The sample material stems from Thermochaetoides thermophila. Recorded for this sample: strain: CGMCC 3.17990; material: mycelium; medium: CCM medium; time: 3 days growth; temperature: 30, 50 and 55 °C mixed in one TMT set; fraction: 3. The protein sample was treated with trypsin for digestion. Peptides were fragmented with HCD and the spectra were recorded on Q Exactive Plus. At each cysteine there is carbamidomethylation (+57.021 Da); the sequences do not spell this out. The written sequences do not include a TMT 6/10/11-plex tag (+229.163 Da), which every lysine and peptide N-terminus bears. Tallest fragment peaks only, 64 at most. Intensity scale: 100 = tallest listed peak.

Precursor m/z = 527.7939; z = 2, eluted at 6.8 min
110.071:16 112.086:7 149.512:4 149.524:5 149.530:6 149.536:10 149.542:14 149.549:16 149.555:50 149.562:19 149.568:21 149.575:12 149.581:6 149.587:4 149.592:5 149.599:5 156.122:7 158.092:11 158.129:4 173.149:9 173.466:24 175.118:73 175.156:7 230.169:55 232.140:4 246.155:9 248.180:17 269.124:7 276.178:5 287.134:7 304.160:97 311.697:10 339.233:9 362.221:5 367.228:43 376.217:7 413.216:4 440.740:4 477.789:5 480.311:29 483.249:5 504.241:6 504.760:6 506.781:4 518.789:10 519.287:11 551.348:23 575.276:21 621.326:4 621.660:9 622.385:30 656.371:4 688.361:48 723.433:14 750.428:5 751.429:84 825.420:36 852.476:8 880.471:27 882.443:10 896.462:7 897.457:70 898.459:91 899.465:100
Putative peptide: HLAAEER (0.99)
Mods: only the fixed ones
Molecular formula: C42[13C]4H76N13[15N]O14
Precursor mass error: -3.6 ppm
Explained intensity: 51%
Bonds covered: 6 of 6
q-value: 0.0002
From protein: Nucleoporin NUP188 (NUP188, G0SFH5)
Stretches of unproven order: none
Fragment ions:
* 110.07 = immonium H
* 112.09 = immonium R-NH3
* 158.09 = y1-NH3
* 175.12 = y1
* 230.17 = cleaved tag
* 287.13 = y2-NH3
* 304.16 = y2
* 311.70 = b4^2
* 339.23 = a1
* 367.23 = b1
* 376.22 = b5^2
* 440.74 = b6^2
* 480.31 = b2
* 504.24 = y4
* 518.79 = parent-H2O^2
* 519.29 = parent-H2O^2 isotope
* 551.35 = b3
* 575.28 = y5
* 622.39 = b4
* 688.36 = y6
* 723.43 = a5
* 751.43 = b5
* 852.48 = a6
* 880.47 = b6